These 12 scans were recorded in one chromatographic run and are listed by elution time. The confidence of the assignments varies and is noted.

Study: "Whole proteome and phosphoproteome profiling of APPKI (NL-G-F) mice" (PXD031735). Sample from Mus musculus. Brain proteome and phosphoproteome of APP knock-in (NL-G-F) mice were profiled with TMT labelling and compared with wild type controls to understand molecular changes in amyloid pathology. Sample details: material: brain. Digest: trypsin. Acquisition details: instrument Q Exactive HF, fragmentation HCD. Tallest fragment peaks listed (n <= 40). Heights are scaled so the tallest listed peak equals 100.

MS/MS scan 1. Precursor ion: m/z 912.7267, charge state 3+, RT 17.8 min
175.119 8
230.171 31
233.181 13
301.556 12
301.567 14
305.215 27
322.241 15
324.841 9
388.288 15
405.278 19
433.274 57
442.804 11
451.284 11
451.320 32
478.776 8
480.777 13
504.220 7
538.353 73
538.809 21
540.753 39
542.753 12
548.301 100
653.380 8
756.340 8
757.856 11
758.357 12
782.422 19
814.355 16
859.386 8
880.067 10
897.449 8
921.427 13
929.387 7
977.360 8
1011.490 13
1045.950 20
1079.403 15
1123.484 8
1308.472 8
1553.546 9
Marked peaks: y1 +K[TMTpro] (451.320), y2 +S (538.353), y3 +D (653.380), y4 +E (782.422), y5 +D (897.449), y6 +N (1011.490), b1 +[TMTpro]-Q (433.274), b2 +N[Deamidated] (548.301), y10-H2O(2+) (757.856), y12-NH3(2+) (859.386), b11-H3PO4(2+) (756.340), a1 (405.278), whole tag (305.215), y10-H2O(2+) isotope (758.357)
Ranked matches: {"[TMTpro]-QN[Deamidated]GS[Phospho]NDSDRYSDNDEDSK[TMTpro] via the M+1 peak": "90%"}
Monoisotopic mass: 2734.1489 Da | Source protein: Lamina-associated polypeptide 2, isoforms beta/delta/epsilon/gamma (Tmpo, Q61029) | Order taken from the database: G3-D12

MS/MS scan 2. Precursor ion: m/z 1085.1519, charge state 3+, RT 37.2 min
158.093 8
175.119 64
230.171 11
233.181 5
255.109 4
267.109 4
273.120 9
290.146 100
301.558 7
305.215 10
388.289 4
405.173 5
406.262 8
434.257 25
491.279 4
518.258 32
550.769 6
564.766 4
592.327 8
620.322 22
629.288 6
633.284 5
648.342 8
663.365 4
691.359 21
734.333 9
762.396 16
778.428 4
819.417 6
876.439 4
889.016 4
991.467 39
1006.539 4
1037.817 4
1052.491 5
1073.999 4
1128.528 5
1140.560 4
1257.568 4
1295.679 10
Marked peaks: y1 +R (175.119), y2 +D (290.146), y3 +D (405.173), y4 +I (518.258), y5 +D (633.284), y6 +T (734.333), y8 +K[TMTpro]E (1295.679), y8(2+) (648.342), b1 +[TMTpro]-E (434.257), b2 +G (491.279), b3 +E (620.322), b4 +A (691.359), b5 +A (762.396), b6 +G (819.417), b7 +G (876.439), b8 +D (991.467), b9 +H (1128.528), b9(2+) (564.766), b10 +E (1257.568), b10(2+) (629.288), y1-NH3 (158.093), y2-NH3 (273.120), a1 (406.262), a3 (592.327), a4 (663.365), internal-HE (267.109), internal-DK[TMTpro]ET (778.428), whole tag (305.215)
Ranked matches: {"[TMTpro]-EGEAAGGDHETES[Phospho]TSDK[TMTpro]ETDIDDR via the M+1 peak": "30%", "[TMTpro]-EGEAAGGDHETESTS[Phospho]DK[TMTpro]ETDIDDR via the M+1 peak": "30%", "[TMTpro]-EGEAAGGDHETEST[Phospho]SDK[TMTpro]ETDIDDR via the M+1 peak": "20%", "[TMTpro]-EGEAAGGDHET[Phospho]ESTSDK[TMTpro]ETDIDDR via the M+1 peak": "15%"}
Source protein: Phosphatidate cytidylyltransferase 1 (Cds1, P98191)

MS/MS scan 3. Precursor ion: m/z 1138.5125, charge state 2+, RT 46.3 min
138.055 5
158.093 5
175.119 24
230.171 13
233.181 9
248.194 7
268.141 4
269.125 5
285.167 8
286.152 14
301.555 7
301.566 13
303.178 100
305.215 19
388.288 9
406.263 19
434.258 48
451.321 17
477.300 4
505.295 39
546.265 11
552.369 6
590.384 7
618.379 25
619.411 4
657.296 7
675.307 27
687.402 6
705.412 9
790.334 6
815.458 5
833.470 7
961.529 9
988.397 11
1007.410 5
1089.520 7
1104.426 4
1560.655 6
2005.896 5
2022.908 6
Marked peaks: y1 +R (175.119), y2 +Q (303.178), y4 +QD (546.265), y5 +E (675.307), y6 +D (790.334), b1 +[TMTpro]-E (434.258), b2 +A (505.295), b3 +L (618.379), b4 +S (705.412), b5 +Q (833.470), b6 +Q (961.529), y1-NH3 (158.093), y2-H2O (285.167), y2-NH3 (286.152), y5-H2O (657.296), y8-H3PO4 (988.397), b4-H2O (687.402), b5-H2O (815.458), a1 (406.263), a2 (477.300), a3 (590.384), whole tag (305.215)
Ranked matches: {"[TMTpro]-EALSQQLDS[Phospho]EDEQDQR via the M+1 peak": "99%"}
Monoisotopic mass: 2273.9974 Da | Source protein: ADP-ribosylation factor-like protein 13B (Arl13b, Q640N2) | Order taken from the database: L7-E10, Q13-D14

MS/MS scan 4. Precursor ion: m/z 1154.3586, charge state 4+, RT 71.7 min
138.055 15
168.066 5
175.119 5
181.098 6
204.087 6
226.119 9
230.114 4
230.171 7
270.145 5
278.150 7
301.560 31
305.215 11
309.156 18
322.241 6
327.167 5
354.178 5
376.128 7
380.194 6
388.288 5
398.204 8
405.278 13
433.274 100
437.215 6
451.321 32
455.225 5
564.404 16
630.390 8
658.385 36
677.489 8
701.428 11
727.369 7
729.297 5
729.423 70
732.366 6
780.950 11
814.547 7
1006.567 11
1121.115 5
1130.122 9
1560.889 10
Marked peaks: y1 +K[TMTpro] (451.321), y2 +L (564.404), y3 +L (677.489), y4 +H (814.547), y10 (1560.889), y10(2+) (780.950), b1 +[TMTpro]-Q (433.274), b3 +PQ (658.385), b4 +A (729.423), y17-NH3(2+) (1121.115), b7-H3PO4 (1006.567), a1 (405.278), a3 (630.390), a4 (701.428), internal-PQ (226.119), internal-QT (230.114), internal-TPA (270.145), internal-QTP-H2O (309.156), internal-QTP (327.167), internal-PQQ (354.178), internal-PPT[Phospho] (376.128), internal-QTPA (398.204), internal-PQQT (455.225), internal-PPT[Phospho]PQQ (729.297), whole tag (305.215)
Ranked matches: {"[TMTpro]-QPQAPPT[Phospho]PQQTPATQTQGLPTQAQATPQHQQQHLLK[TMTpro] via the M+2 peak": "40%", "[TMTpro]-QPQAPPTPQQT[Phospho]PATQTQGLPTQAQATPQHQQQHLLK[TMTpro] via the M+2 peak": "20%", "[TMTpro]-QPQAPPTPQQTPATQTQGLPTQAQAT[Phospho]PQHQQQHLLK[TMTpro] via the M+2 peak": "15%", "something else": "25%"}

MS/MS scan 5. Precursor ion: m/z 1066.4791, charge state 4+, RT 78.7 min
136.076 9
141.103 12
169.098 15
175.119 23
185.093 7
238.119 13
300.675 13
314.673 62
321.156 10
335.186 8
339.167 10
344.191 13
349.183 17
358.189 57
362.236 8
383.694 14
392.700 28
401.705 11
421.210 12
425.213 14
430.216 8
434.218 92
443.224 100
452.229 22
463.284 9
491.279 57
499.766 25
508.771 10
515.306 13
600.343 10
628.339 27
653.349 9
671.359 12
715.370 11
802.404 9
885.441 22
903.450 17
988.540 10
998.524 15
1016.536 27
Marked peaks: y1 +R (175.119), y4 +PSR (515.306), b1 +[TMTpro]-G (362.236), b2 +E (491.279), b3 +H (628.339), b3(2+) (314.673), b4 +S (715.370), b4(2+) (358.189), b5 +S (802.404), b5(2+) (401.705), b6 +T (903.450), b6(2+) (452.229), b7 +L (1016.536), b7(2+) (508.771), y6-H3PO4 (671.359), b4-H2O(2+) (349.183), b5-H2O(2+) (392.700), b6-H2O (885.441), b6-H2O(2+) (443.224), b7-H2O (998.524), b7-H2O(2+) (499.766), a2 (463.284), a3 (600.343), a7 (988.540), internal-PA-CO (141.103), internal-PA (169.098), internal-PS (185.093), immonium Y (136.076)
Ranked matches: {"[TMTpro]-GEHSSTLPAST[Phospho]PSYTSGTSPTSLSSLEEDSDSS[Phospho]PSRR via the M+1 peak": "35%", "[TMTpro]-GEHSSTLPAST[Phospho]PSYTSGTSPTSLSSLEEDSDS[Phospho]SPSRR via the M+1 peak": "10%", "[TMTpro]-GEHSSTLPASTPSYTSGTS[Phospho]PTSLSSLEEDSDS[Phospho]SPSRR via the M+1 peak": "10%", "something else": "45%"}

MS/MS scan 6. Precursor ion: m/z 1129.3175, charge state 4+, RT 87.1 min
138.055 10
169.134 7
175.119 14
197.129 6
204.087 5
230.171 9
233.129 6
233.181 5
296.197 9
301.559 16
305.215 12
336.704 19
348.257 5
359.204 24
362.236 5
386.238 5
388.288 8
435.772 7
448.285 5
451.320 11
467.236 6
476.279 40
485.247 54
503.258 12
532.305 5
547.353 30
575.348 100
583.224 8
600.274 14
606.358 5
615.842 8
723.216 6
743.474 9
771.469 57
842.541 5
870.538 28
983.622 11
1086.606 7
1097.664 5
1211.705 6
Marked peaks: y1 +R (175.119), y3 +PS (359.204), y5 +GS (503.258), b1 +[TMTpro]-G (362.236), b2 +N (476.279), b3 +V (575.348), b5 +PV (771.469), b6 +V (870.538), b7 +L (983.622), b8 +N (1097.664), b9 +N (1211.705), y5-H2O (485.247), y6-NH3 (600.274), y9-NH3(2+) (615.842), a2 (448.285), a3 (547.353), a5 (743.474), a6 (842.541), internal-VP-CO (169.134), internal-VP (197.129), internal-VPV (296.197), whole tag (305.215)
Ranked matches: {"[TMTpro]-GNVPVVLNNPYSENEQS[Phospho]PASGK[TMTpro]QS[Phospho]PTK[TMTpro]NGSPSR via the M+2 peak": "15%", "[TMTpro]-GNVPVVLNNPYSENEQS[Phospho]PASGK[TMTpro]QSPTK[TMTpro]NGS[Phospho]PSR via the M+2 peak": "15%", "[TMTpro]-GNVPVVLNNPYSENEQSPASGK[TMTpro]QS[Phospho]PTK[TMTpro]NGS[Phospho]PSR via the M+2 peak": "10%", "[TMTpro]-GNVPVVLNNPYSENEQS[Phospho]PASGK[TMTpro]QSPT[Phospho]K[TMTpro]NGSPSR via the M+2 peak": "5%", "something else": "55%"}

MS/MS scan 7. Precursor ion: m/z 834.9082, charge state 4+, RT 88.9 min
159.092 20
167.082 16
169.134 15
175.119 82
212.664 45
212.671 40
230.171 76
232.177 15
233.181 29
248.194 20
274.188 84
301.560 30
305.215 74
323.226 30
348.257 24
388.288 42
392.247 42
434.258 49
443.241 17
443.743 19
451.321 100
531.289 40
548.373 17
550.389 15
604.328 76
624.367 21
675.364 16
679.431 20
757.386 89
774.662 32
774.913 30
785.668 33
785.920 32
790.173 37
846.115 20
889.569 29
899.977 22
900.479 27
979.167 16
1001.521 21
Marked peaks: y1 +R (175.119), y2 +V (274.188), y4 +QE (531.289), y6 +PE (757.386), b1 +[TMTpro]-E (434.258), y13-H3PO4(2+) (899.977), b3-H3PO4 (604.328), immonium W (159.092), whole tag (305.215), y13-H3PO4(2+) isotope (900.479)
Ranked matches: {"[TMTpro]-ETS[Phospho]PTRGEPVPAWEGK[TMTpro]S[Phospho]PEQEVR via the M+2 peak": "65%", "[TMTpro]-ET[Phospho]SPTRGEPVPAWEGK[TMTpro]S[Phospho]PEQEVR via the M+2 peak": "10%", "something else": "25%"}

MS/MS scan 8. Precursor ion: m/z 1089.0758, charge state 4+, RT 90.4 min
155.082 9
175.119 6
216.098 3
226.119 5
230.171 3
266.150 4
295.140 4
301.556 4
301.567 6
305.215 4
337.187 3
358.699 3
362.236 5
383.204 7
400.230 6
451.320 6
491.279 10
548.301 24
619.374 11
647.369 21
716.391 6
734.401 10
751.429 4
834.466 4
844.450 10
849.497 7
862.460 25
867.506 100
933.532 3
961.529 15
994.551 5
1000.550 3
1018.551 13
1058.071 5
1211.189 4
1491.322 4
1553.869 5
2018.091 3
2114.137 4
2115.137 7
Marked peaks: y1 +R (175.119), y3 +PQ (400.230), y8 (867.506), b1 +[TMTpro]-G (362.236), b2 +E (491.279), b3 +G (548.301), b4 +V (647.369), b5 +S (734.401), b6 +Q (862.460), b7 +V (961.529), b8 +G (1018.551), y3-NH3 (383.204), y8-H2O (849.497), b5-H2O (716.391), b6-H2O (844.450), a4 (619.374), a6 (834.466), a7 (933.532), internal-GP (155.082), internal-SQ (216.098), internal-PQ (226.119), internal-PPA (266.150), whole tag (305.215)
Ranked matches: {"[TMTpro]-GEGVSQVGPGTPPAPES[Phospho]PRK[TMTpro]PISGVQGNDPGISLPQR via the M+2 peak": "35%", "[TMTpro]-GEGVSQVGPGT[Phospho]PPAPESPRK[TMTpro]PISGVQGNDPGISLPQR via the M+2 peak": "35%", "[TMTpro]-GEGVSQVGPGTPPAPESPRK[TMTpro]PIS[Phospho]GVQGNDPGISLPQR via the M+2 peak": "10%", "[TMTpro]-GEGVSQVGPGTPPAPES[Phospho]PRK[TMTpro]PISGVQGN[Deamidated]DPGISLPQR via the M+1 peak": "5%", "something else": "15%"}
Source protein: 182 kDa tankyrase-1-binding protein (Tnks1bp1, P58871)

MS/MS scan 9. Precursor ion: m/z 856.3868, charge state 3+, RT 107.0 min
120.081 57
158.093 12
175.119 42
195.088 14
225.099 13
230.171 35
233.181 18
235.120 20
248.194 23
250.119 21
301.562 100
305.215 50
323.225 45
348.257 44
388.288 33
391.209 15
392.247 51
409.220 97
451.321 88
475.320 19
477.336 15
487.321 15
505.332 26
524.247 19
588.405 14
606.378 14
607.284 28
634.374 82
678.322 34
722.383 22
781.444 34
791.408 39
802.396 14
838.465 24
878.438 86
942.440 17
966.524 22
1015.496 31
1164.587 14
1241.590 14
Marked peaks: y1 +R (175.119), y3 +FS (409.220), y4 +D (524.247), y8 (942.440), b1 +[TMTpro]-S (392.247), b2 +I (505.332), b3 +E (634.374), b4 +F (781.444), b5 +G (838.465), b6 +Q (966.524), y1-NH3 (158.093), y3-H2O (391.209), y5-CH4SO (607.284), y6-CH4SO (678.322), y7-CH4SO (791.408), y8-CH4SO (878.438), y9-CH4SO (1015.496), y11-CH4SO (1241.590), b2-H2O (487.321), b8-H3PO4 (1164.587), a2 (477.336), a3 (606.378), internal-HS (225.099), immonium F (120.081), whole tag (305.215)
Ranked matches: {"[TMTpro]-SIEFGQES[Phospho]PEHSLAM[Oxidation]DFSR": "98%"}
Monoisotopic mass: 2566.1372 Da | Source protein: Microtubule-associated protein 1B (Map1b, P14873) | Specificity: one end was not made by the enzyme | Order taken from the database: E7-H11, S12-M15, F17-S18

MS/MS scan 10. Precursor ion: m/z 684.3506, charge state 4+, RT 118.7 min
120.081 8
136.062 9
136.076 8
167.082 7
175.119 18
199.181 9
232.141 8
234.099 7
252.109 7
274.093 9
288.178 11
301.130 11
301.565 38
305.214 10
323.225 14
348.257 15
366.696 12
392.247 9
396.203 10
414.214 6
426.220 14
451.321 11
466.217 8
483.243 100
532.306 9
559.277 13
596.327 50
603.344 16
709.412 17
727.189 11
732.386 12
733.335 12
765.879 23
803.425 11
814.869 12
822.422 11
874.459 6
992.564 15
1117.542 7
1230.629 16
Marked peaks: y1 +R (175.119), y2 +G (232.141), y4 +GH (426.220), y5 +G (483.243), y6 +I (596.327), y7 +L (709.412), y10 +PSV (992.564), b1 +[TMTpro]-S (392.247), b11(2+) (733.335), b12(2+) +Y (814.869), y5-NH3 (466.217), b3-H3PO4 (532.306), b4-H3PO4 (603.344), b5-H3PO4 (732.386), b6-H3PO4 (803.425), b7-H3PO4 (874.459), b9-H3PO4 (1117.542), b10-H3PO4 (1230.629), b12-H3PO4(2+) (765.879), b13-H3PO4(2+) (822.422), internal-GGH (252.109), internal-HY (301.130), internal-IHY (414.214), immonium Y (136.076), whole tag (305.214)
Ranked matches: {"[TMTpro]-SAS[Phospho]AEAANEIHYIPSVLIGGHGR via the M+1 peak": "90%", "[TMTpro]-S[Phospho]ASAEAANEIHYIPSVLIGGHGR via the M+1 peak": "10%"}
Monoisotopic mass: 2732.3608 Da | Source protein: Astrotactin-1 (Astn1, Q61137) | Order taken from the database: A2-H11, P14-V16, G20-H21

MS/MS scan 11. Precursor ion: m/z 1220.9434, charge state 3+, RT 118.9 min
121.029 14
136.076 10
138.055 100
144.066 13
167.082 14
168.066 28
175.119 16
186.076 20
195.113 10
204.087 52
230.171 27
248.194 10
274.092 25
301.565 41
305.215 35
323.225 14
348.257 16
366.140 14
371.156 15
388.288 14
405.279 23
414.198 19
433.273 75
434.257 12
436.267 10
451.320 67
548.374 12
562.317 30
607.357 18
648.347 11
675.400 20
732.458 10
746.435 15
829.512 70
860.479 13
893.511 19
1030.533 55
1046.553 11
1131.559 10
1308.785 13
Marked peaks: y1 +K[TMTpro] (451.320), y5 (893.511), b1 +[TMTpro]-Q (433.273), b2 +E (562.317), b3 +L (675.400), b4 +A (746.435), b5 +N (860.479), y4-CH4SO (732.458), y5-CH4SO (829.512), y10-CH4SO (1308.785), b8-H3PO4 (1131.559), a1 (405.279), whole tag (305.215)
Ranked matches: {"[TMTpro]-QELANSS[Phospho]DVTLPDRPLS[Phospho]PPLTAPPTM[Oxidation]K[TMTpro] via the M+1 peak": "25%", "[TMTpro]-QELANS[Phospho]SDVTLPDRPLS[Phospho]PPLTAPPTM[Oxidation]K[TMTpro] via the M+1 peak": "20%", "[TMTpro]-QELANSS[Phospho]DVT[Phospho]LPDRPLSPPLTAPPTM[Oxidation]K[TMTpro] via the M+1 peak": "10%", "[TMTpro]-QELANSS[Phospho]DVTLPDRPLSPPLT[Phospho]APPTM[Oxidation]K[TMTpro] via the M+1 peak": "5%", "something else": "40%"}

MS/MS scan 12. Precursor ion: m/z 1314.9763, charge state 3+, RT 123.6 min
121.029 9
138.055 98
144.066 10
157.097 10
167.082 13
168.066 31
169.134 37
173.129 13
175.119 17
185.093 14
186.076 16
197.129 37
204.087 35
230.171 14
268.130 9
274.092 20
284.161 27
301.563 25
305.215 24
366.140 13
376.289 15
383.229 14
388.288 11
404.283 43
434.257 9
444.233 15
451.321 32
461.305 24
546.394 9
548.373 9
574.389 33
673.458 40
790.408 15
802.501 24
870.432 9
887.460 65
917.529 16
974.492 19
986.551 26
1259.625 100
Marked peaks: y1 +R (175.119), y8 (790.408), y9 +P (887.460), y9(2+) (444.233), y10 +S (974.492), y13 +PST (1259.625), b1 +[TMTpro]-V (404.283), b2 +G (461.305), b3 +L (574.389), b4 +V (673.458), b5 +E (802.501), b6 +D (917.529), y9-NH3 (870.432), b7-H3PO4 (986.551), a1 (376.289), a3 (546.394), internal-PS-CO (157.097), internal-PS-H2O (167.082), internal-PV-CO (169.134), internal-PS (185.093), internal-PV (197.129), internal-SPV (284.161), internal-SPVV (383.229), whole tag (305.215)
Ranked matches: {"[TMTpro]-VGLVEDS[Phospho]PSTAGDGDDSPVVSLTVPSTSPPSSSGLSR via the M+2 peak": "70%", "[TMTpro]-VGLVEDSPSTAGDGDDS[Phospho]PVVSLTVPSTSPPSSSGLSR via the M+2 peak": "10%", "something else": "20%"}